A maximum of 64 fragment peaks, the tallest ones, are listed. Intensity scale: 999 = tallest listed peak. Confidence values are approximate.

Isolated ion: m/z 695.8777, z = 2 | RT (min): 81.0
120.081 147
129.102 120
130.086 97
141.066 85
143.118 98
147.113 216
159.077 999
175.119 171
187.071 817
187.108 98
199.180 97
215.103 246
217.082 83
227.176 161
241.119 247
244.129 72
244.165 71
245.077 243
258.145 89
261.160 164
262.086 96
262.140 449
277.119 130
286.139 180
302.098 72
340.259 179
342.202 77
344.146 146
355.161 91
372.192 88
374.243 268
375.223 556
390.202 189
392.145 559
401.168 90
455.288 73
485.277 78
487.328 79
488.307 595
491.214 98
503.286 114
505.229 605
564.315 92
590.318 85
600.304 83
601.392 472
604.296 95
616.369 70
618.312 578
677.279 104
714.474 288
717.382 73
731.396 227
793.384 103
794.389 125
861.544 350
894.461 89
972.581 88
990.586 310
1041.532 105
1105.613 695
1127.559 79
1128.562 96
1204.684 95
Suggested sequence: N(deam)AVDEFLLLLDK, 99%
Theoretical neutral mass: 1389.7391 Da | Error: +1.2 ppm | Matched intensity: 78% | Order not shown by the fragments: N1-A2
Interpreted peaks: 120.08 [imm. F] | 129.10 [y1-H2O+] | 130.09 [y1-NH3+] | 147.11 [y1+] | 159.08 [a2+] | 187.07 [b2+] | 187.11 [int(VD-CO)] | 199.18 [int(LL-CO)] | 215.10 [int(VD)] | 217.08 [int(DE-CO)] | 227.18 [int(LL)] | 244.13 [y2-H2O+] | 245.08 [int(DE)] | 258.15 [a3+] | 261.16 [int(FL)] | 262.14 [y2+] | 277.12 [int(EF)] | 286.14 [b3+] | 340.26 [int(LLL)] | 342.20 [int(LLD)] | 344.15 [int(VDE)] | 372.19 [int(EFL-H2O)] | 374.24 [int(FLL)] | 375.22 [y3+] | 390.20 [int(EFL)] | 392.15 [int(DEF)] | 401.17 [b4+] | 455.29 [int(LLLD)] | 487.33 [int(FLLL)] | 488.31 [y4+] | 491.21 [int(VDEF)] | 503.29 [int(EFLL)] | 505.23 [int(DEFL)] | 601.39 [y5+] | 677.28 [b6+] | 714.47 [y6+] | 861.54 [y7+] | 972.58 [y8-H2O+] | 990.59 [y8+] | 1105.61 [y9+] | 1204.68 [y10+]

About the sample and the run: This sample is of Homo sapiens origin. Sample details: clinical group: histologically normal; time: adult; material: CD4+ T cells; extract: basic reversed-phase peptide fractionation; method: basic reversed-phase fractionation, LTQ Orbitrap Elite; fraction: 22. Proteolytic enzyme: trypsin. Note that fragmentation was by HCD.